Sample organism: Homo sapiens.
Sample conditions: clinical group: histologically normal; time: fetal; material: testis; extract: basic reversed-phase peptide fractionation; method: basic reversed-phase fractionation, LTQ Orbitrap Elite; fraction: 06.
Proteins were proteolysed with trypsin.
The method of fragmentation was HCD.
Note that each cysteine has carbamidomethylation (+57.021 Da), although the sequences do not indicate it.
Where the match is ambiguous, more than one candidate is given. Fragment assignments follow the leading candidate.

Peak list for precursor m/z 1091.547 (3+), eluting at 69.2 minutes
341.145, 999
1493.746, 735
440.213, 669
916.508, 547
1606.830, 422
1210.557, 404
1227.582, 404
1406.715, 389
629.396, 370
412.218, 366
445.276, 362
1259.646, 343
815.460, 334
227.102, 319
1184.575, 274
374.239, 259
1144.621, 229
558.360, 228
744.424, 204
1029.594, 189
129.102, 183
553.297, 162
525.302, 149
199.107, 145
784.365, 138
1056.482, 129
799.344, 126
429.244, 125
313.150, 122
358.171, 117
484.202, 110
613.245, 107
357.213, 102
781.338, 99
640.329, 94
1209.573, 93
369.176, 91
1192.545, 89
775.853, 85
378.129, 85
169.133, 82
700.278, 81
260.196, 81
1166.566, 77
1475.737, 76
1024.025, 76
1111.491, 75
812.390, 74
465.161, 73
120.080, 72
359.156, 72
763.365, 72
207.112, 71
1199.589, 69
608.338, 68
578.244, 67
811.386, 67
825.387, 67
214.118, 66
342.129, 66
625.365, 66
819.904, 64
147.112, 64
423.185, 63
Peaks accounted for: 147.112 y1 | 260.196 y2 | 374.239 y3 | 445.276 y4 | 558.360 y5 | 629.396 y6 | 744.424 y7 | 815.460 y8 | 916.508 y9 | 1029.594 y10 | 1144.621 y11 | 1259.646 y12 | 1406.715 y13 | 1493.746 y14 | 1606.830 y15 | 429.244 b3 | 625.365 b5 | 1227.582 b11 | 784.365 b14²⁺ | 129.102 y1-H2O | 357.213 y3-NH3 | 1475.737 y14-H2O | 412.218 b3-NH3 | 608.338 b5-NH3 | 1111.491 b10-NH3 | 1209.573 b11-H2O | 1210.557 b11-NH3 | 775.853 b14-NH3²⁺ | 825.387 b15-NH3²⁺ | 1056.482 b19-NH3²⁺ | 1199.589 a11 | 199.107 EP-CO internal | 214.118 NV internal | 227.102 EP internal | 341.145 PEN internal | 359.156 TADA internal | 369.176 PVGD internal | 378.129 FDD internal | 440.213 VPEN internal | 465.161 SFDD internal | 484.202 PVGDD internal | 553.297 PENVL internal | 613.245 PVGDDE internal | 640.329 PENVLS internal | 120.080 imm F
Best hit: [Carbamyl]-KKEPVGDDESVPENVLSFDDLTADALANLK (98%)
Modified residues: carbamylation on the N-terminus
Elemental formula: C141H226N36O53
Monoisotopic mass: 3271.6096 Da
Matched intensity: 85%
Cleavages seen: 19 of 29
Precursor neutral mass: 3271.619 Da
Stretches of unproven order: K1-E3, P4-V5, G6-V11, P12-N14